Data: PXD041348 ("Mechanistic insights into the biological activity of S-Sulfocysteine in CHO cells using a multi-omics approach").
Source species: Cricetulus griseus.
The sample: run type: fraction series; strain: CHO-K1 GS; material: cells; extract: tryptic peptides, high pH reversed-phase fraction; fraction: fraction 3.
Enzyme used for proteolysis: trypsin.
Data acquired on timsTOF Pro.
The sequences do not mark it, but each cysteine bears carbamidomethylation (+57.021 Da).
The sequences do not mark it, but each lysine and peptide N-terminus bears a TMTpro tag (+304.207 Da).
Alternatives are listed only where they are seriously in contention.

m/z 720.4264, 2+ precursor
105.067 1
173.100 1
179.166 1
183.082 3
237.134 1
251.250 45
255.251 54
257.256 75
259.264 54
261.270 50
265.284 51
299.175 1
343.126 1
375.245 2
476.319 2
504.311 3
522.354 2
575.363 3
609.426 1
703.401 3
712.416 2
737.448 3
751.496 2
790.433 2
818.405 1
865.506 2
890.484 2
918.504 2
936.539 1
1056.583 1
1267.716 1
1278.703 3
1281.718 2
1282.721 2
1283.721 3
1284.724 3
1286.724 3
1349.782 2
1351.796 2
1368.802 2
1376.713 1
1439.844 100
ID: AQAQSQKA
Conf.: leaning
Could also be: n/a
Peak assignments:
105.067 1 unknown
173.100 1 unknown
179.166 1 unknown
183.082 3 unknown
237.134 1 unknown
251.250 45 unknown
255.251 54 unknown
257.256 75 unknown
259.264 54 unknown
261.270 50 unknown
265.284 51 unknown
299.175 1 unknown
343.126 1 unknown
375.245 2 unknown
476.319 2 a2
504.311 3 b2
522.354 2 y2
575.363 3 unknown
609.426 1 unknown
703.401 3 b4
712.416 2 unknown
737.448 3 y4
751.496 2 unknown
790.433 2 b5
818.405 1 unknown
865.506 2 y5
890.484 2 unknown
918.504 2 b6
936.539 1 y6
1056.583 1 unknown
1267.716 1 unknown
1278.703 3 unknown
1281.718 2 unknown
1282.721 2 unknown
1283.721 3 unknown
1284.724 3 unknown
1286.724 3 unknown
1349.782 2 unknown
1351.796 2 unknown
1368.802 2 unknown
1376.713 1 unknown
1439.844 100 parent